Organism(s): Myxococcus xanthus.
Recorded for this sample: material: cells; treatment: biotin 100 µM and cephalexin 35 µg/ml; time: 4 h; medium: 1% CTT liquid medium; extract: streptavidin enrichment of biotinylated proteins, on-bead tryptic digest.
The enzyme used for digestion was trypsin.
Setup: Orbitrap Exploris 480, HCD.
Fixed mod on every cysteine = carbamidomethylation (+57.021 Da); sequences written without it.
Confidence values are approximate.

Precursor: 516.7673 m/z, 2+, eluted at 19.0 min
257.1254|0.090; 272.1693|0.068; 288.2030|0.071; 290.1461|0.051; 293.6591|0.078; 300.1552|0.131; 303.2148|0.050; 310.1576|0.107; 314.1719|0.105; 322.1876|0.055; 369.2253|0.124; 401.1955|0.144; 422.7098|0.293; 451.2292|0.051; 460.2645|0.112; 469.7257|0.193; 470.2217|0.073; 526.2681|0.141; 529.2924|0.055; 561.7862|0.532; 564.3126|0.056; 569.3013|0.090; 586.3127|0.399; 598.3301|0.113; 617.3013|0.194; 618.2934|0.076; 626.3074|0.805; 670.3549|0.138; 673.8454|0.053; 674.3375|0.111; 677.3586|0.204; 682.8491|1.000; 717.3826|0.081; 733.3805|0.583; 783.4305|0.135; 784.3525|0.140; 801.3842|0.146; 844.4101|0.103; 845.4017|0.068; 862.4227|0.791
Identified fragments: 300.1552 -> b3; 422.7098 -> y5-H2O++; 529.2924 -> y2; 586.3127 -> y3; 733.3805 -> y4; 844.4101 -> y5-H2O; 845.4017 -> y5-NH3; 862.4227 -> y5
Candidate: AVEFGK(+226.08)R
Estimated confidence: moderate, 70%
Other contenders: -
Measured neutral mass: 1031.520 Da